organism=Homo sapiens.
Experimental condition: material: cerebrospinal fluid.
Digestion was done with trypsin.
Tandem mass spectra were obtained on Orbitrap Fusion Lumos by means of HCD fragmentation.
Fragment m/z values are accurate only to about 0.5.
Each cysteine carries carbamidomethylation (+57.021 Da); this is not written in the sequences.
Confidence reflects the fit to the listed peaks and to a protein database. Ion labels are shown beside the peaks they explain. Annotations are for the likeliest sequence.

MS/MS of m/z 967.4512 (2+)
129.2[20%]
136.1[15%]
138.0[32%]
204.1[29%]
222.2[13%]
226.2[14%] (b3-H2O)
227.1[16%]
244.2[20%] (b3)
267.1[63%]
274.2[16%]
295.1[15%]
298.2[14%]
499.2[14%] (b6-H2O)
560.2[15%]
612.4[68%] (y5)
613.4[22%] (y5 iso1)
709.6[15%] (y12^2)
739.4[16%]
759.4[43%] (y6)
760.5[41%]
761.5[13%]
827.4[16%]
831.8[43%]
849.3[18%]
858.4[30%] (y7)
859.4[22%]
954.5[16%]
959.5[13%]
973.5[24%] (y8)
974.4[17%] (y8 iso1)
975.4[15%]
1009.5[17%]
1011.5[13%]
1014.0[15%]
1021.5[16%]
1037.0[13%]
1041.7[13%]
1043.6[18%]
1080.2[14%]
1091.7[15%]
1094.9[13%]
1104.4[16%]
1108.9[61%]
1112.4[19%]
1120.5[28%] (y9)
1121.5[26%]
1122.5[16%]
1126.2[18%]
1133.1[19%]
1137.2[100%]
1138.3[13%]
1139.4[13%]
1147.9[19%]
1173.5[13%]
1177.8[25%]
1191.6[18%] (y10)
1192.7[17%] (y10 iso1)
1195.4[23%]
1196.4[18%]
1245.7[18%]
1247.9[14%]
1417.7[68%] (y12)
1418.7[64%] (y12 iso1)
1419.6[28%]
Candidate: GSVGSEPQ[Deamidated]AFDVFPENPR
Est. probability: 85%
Not ruled out: GSVGSEPQAFDVFPEN[Deamidated]PR (5%)
Calculated monoisotopic mass: 1932.8854 Da; Mass error: +1.3 ppm; Share of listed intensity explained: 30%; Bonds covered: 8 of 17; Source protein: Proline-rich transmembrane protein 3 (PRRT3, Q5FWE3); Protein positions: 49-66; Organism: Homo sapiens; Observed mass: 1932.888 Da; Residues whose order the peaks leave open: G1-V3, G4-E6, P7-Q8, P14-R18